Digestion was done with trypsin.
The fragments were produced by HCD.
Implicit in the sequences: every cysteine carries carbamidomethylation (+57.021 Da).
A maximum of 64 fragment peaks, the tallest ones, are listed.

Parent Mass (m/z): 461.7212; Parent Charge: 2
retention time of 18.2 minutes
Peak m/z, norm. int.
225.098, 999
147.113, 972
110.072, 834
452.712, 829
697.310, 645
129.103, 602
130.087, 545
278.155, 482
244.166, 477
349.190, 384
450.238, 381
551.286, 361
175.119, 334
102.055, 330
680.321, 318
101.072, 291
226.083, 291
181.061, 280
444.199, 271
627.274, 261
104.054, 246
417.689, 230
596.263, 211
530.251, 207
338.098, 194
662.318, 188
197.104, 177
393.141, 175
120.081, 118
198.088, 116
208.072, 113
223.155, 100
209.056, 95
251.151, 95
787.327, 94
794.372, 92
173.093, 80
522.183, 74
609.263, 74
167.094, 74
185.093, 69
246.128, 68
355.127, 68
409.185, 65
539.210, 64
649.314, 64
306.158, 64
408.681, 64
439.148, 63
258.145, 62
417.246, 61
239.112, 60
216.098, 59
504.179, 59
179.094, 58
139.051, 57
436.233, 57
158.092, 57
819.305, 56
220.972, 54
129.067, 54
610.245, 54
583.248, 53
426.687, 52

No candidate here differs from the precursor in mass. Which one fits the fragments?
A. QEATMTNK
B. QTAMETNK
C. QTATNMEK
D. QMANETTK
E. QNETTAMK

E, QNETTAMK.

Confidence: 0.99
Assignments: 225.098 b2-H2O, 147.113 y1, 452.712 prec-H2O(2+), 129.103 y1-H2O, 130.087 y1-NH3, 278.155 y2, 349.190 y3, 450.238 y4, 551.286 y5, 102.055 imm E, 680.321 y6, 101.072 a1, 226.083 b2-NH3, 627.274 b6-H2O, 104.054 imm M, 662.318 y6-H2O, 794.372 y7, 173.093 int(TA), 355.127 b3-NH3